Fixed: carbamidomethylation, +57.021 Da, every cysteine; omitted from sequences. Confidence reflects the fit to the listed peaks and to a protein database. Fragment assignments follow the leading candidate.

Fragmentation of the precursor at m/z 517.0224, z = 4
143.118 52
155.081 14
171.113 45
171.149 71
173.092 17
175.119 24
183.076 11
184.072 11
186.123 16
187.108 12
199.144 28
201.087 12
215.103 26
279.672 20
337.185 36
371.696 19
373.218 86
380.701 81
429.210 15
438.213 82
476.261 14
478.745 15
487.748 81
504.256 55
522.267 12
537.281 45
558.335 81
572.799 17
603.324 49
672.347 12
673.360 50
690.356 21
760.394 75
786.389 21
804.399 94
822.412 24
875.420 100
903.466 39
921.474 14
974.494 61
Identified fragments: 175.119 y1 +R, 373.218 y3 +PT, 558.335 y5 +GK, 279.672 y5^2+, 673.360 y6 +N[+0.9840], 337.185 y6^2+, 760.394 y7 +S, 380.701 y7^2+, 875.420 y8 +D, 438.213 y8^2+, 974.494 y9 +V, 487.748 y9^2+, 537.281 y10^2+ +V, 572.799 y11^2+ +A, 201.087 b2 +EA, 522.267 b5 +ALH, 822.412 b8 +VSN, 921.474 b9 +V, 371.696 y7-18^2+, 429.210 y8-18^2+, 478.745 y9-18^2+, 183.076 b2-18, 504.256 b5-18, 603.324 b6-18, 690.356 b7-18, 804.399 b8-18, 903.466 b9-18, 173.092 a2, 143.118 internal-VA-28, 171.113 internal-VA, 171.149 internal-VV-28, 186.123 internal-GK, 187.108 internal-VS, 199.144 internal-VV, 215.103 internal-VD
Sequence: EAALHVSNVAVVDSN[+0.9840]GKPTR (almost certain)
Elemental formula: C87H145N27O31; Theoretical neutral mass: 2064.0600 Da; Mass error: +0.2 ppm; Explained intensity: 95%; Backbone bonds with an ion: 12 of 19; Species: Caulobacter vibrioides; Measured neutral mass: 2064.060 Da; Residues whose order the peaks leave open: E1-A2, A3-H5, V6-N8, G16-K17, P18-T19

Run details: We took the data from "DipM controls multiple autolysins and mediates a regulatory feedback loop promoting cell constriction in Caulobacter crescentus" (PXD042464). The analysed material came from Caulobacter vibrioides. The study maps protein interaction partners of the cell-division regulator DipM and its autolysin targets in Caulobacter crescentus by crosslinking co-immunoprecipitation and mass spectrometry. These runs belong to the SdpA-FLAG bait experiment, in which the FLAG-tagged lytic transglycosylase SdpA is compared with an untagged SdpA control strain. Sample details: strain: NA1000 derivative; material: cells; extract: anti-FLAG co-immunoprecipitation after formaldehyde crosslinking. The peptides result from digestion with trypsin. The instrument was Q Exactive Plus, and the fragmentation method was HCD.